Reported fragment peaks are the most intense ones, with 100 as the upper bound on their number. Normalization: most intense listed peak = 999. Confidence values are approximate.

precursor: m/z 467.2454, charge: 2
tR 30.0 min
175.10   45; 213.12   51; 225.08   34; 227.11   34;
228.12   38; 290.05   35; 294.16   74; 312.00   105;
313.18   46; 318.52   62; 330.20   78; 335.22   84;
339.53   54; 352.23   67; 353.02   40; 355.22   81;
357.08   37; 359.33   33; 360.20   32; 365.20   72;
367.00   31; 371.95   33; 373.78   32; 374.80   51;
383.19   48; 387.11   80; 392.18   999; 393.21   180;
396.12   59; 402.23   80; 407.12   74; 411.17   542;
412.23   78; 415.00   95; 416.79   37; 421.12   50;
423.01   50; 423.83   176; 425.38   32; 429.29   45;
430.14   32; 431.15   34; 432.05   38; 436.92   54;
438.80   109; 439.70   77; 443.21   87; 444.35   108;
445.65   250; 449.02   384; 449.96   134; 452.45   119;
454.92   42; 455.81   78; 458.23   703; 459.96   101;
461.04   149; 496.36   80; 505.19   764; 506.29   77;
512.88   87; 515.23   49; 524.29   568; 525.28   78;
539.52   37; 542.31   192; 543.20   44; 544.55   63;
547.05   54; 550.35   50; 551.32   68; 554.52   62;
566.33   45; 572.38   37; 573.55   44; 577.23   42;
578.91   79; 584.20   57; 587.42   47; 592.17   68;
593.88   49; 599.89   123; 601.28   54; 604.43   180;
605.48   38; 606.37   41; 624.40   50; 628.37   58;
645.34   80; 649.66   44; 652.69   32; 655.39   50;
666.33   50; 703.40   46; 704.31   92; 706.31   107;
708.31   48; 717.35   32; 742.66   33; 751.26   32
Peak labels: y1 at 175.10, y2 at 335.22, y3 at 392.18, y4 at 505.19, y5 at 604.43, y6 at 703.40, b3 at 330.20, b4 at 429.29, b5 at 542.31, b2-18 at 213.12, b3-18 at 312.00, b4-18 at 411.17, b5-18 at 524.29, p-18^2+ at 458.23, y3 iso1 at 393.21, b4-18 iso1 at 412.23, y4 iso1 at 506.29, b5-18 iso1 at 525.28, b5 iso1 at 543.20, y5 iso1 at 605.48
Sequences that fit:
- ETVVLGC(cam)R - very strong, 99%
Monoisotopic mass: 932.4750 Da
Intensity explained: 48%
Cleavages seen: 6 of 7
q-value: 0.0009
Neutral mass: 932.476 Da

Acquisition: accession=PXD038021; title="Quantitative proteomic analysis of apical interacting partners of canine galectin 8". The sample was taken from Canis lupus familiaris. Protease used: trypsin. Note that the data were acquired on LTQ Orbitrap Elite with CID fragmentation. Fragment masses are of low resolution, good to about 0.5 m/z.